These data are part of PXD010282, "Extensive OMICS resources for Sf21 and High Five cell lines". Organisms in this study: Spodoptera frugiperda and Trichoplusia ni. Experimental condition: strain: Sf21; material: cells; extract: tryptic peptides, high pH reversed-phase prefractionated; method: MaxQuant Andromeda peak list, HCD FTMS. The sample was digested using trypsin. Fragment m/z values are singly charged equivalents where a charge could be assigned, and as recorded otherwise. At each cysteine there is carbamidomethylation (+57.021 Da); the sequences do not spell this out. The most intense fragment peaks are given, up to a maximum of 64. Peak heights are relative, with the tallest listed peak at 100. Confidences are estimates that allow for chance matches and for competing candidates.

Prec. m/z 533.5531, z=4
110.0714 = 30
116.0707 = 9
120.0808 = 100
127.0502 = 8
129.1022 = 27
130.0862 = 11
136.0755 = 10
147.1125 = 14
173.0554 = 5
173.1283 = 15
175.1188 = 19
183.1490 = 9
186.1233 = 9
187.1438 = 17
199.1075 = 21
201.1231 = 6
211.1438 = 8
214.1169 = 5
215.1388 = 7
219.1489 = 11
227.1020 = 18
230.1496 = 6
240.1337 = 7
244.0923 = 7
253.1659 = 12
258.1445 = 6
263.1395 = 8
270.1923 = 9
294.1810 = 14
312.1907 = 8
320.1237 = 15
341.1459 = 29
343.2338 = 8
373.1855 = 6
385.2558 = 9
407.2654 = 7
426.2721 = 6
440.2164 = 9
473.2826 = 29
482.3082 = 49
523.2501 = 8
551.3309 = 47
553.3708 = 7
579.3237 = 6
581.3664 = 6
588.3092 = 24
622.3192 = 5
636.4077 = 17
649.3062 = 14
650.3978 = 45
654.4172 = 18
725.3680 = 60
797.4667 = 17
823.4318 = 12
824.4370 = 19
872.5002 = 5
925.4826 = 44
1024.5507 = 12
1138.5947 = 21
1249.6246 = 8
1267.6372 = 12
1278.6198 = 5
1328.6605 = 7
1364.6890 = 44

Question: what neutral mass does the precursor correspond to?
From (m/z − 1.00728) × 4 we get 2130.183 Da.

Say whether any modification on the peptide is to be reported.
No, none.

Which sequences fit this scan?
TKLPLTLPENVTVHDALNR
Estimated confidence: 99%

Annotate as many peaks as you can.
725.3680 → y6
925.4826 → y8
1364.6890 → y12
110.0714 → immonium H
341.1459 → int. PEN
473.2826 → y4
588.3092 → y5
1138.5947 → y10
175.1188 → y1
824.4370 → y7
654.4172 → b6
636.4077 → b6-H2O
294.1810 → int. PLT-H2O
1267.6372 → y11
1024.5507 → y9
440.2164 → int. PENV
312.1907 → int. PLT
343.2338 → b3
1249.6246 → y11-H2O
553.3708 → b5
230.1496 → b2

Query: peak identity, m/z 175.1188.
The peak at m/z 175.1188 belongs to y1, i.e. the last residue (R), charge 1+.

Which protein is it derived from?
Phosphoribosylformylglycinamidine synthase (LOC118281765, A0A9R0E1J0, Spodoptera frugiperda), residues 658 to 676; number of other genes with the same peptide: 1.

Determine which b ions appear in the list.
b2, b3, b5 and b6.